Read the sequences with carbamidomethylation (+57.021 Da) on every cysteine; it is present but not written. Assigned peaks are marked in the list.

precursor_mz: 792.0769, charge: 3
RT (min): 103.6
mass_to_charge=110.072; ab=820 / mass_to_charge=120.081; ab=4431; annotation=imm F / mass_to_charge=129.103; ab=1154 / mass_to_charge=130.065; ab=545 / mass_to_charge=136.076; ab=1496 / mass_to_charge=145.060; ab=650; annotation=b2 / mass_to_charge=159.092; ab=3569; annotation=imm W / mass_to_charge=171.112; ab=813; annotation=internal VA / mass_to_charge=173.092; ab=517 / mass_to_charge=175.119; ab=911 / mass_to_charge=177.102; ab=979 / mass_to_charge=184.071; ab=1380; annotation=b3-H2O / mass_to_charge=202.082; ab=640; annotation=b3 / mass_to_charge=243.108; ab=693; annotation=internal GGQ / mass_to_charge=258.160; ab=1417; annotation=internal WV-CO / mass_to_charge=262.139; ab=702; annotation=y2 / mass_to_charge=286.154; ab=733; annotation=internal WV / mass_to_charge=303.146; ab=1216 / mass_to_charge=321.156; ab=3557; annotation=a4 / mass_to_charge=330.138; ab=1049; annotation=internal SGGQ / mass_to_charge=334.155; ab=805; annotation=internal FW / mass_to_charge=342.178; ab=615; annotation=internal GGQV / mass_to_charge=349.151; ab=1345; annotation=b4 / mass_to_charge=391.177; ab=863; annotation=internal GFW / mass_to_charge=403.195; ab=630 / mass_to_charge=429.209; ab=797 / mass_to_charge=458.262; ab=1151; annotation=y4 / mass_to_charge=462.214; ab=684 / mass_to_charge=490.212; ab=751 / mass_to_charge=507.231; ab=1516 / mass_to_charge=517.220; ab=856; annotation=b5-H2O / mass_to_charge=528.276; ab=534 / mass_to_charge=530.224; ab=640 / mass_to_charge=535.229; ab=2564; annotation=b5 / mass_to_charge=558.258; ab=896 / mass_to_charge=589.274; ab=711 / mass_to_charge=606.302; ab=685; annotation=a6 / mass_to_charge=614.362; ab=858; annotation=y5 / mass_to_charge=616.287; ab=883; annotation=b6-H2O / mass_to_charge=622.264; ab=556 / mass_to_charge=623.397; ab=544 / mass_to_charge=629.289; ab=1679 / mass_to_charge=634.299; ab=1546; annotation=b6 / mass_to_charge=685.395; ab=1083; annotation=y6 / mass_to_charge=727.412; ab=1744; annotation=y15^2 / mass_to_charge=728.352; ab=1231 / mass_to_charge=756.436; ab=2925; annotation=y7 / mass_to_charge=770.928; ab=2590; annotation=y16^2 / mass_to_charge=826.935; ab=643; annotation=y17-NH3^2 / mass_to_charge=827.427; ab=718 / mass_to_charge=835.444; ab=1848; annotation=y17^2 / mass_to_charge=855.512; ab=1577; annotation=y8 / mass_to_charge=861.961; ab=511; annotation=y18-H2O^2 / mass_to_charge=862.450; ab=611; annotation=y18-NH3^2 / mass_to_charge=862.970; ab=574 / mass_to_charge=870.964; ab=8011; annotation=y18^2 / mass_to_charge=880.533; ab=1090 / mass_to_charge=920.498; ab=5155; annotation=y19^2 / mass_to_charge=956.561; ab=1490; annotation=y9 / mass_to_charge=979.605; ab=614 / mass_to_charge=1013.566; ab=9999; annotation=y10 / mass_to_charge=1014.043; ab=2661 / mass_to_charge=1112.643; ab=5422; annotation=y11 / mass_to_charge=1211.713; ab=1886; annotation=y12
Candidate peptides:
1) GSGFWVAESGGQVVGTVAARPVKD - 99%
Modified residues: none
Formula: C105H164N30O33
Calculated monoisotopic mass: 2373.2077 Da
Explained intensity: 76%
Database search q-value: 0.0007
Organism: Mus musculus
Precursor neutral mass: 2373.209 Da

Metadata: The analysed material came from Mus musculus. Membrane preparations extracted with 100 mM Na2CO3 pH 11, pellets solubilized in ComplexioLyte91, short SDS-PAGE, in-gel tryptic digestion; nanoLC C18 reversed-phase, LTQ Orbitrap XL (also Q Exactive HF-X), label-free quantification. Experimental condition: genotype: wild type; material: kidney; extract: integral membrane fraction (carbonate-extracted); time: adult. Protein digestion was performed with trypsin.